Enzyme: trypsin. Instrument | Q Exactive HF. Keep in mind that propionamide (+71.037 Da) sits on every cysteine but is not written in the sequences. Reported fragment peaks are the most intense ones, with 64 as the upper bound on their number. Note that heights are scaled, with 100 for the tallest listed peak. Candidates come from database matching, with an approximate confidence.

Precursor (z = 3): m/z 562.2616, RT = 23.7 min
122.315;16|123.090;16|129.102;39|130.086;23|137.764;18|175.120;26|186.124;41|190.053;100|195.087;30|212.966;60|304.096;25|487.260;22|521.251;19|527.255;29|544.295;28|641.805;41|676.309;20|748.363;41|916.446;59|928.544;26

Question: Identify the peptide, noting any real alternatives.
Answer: [+42.0106]-M[+15.9949]NVGTAHSEVNPNTR
Confidence: near certain, 99%
Alternative assignments: none

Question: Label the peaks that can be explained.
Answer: b1 190.053, y8 916.446, y12(2+) 641.805, y14(2+) 748.363, y9(2+) 527.255, y1 175.120, b2 304.096, y4 487.260

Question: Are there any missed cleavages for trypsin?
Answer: Count: 0.

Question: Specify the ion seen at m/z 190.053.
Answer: Assignment for m/z 190.053: b1, i.e. the first residue (M), charge 1+.